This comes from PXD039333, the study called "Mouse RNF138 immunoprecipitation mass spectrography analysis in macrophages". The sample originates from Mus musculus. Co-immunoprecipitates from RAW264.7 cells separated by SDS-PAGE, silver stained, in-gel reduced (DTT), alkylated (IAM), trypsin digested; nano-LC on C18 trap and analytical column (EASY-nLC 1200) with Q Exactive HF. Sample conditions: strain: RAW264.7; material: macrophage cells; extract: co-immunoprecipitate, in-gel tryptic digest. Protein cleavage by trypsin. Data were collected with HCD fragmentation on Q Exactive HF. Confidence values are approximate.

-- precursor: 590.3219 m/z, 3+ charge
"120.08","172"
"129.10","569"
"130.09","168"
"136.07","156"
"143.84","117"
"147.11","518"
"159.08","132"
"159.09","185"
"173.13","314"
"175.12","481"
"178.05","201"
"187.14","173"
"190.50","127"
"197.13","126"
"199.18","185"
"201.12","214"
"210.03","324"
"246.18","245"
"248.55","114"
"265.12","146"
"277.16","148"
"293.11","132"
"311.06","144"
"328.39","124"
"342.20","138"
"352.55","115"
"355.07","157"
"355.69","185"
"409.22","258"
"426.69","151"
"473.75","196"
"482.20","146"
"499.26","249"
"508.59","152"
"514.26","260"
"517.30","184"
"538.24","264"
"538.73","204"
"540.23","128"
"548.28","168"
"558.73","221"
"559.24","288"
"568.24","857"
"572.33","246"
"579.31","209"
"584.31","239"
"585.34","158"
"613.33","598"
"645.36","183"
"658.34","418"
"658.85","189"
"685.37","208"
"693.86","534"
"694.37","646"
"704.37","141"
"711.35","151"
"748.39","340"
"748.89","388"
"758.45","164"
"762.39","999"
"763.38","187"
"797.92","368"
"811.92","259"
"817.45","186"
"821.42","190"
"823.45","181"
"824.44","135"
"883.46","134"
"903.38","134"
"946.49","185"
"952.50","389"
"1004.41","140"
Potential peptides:
1. VREEVPLELVEAHVK with a sodium ion in place of a proton (+21.982 Da); the site is not settled | 0.90
From protein: SWI/SNF complex subunit SMARCC1 (Smarcc1, P97496) | Location: 724-738 | Measured neutral mass: 1767.944 Da
Peaks accounted for:
y1+: 147.11
y2+: 246.18
y6+: 704.37
y7+: 817.45
y8+: 946.49
y8++: 473.75
b4+: 514.26
b5+: 613.33
b6++: 355.69
b7+: 823.45
b8+: 952.50
b11++: 658.34
b12++: 693.86
b13++: 762.39
b14++: 811.92
y1-H2O+: 129.10
y1-NH3+: 130.09
y13-H2O++: 748.39
y13-NH3++: 748.89
b2-NH3++: 120.08
a5+: 585.34
precursor-H2O+++: 584.31
internal-ELV: 342.20
b12++ iso1: 694.37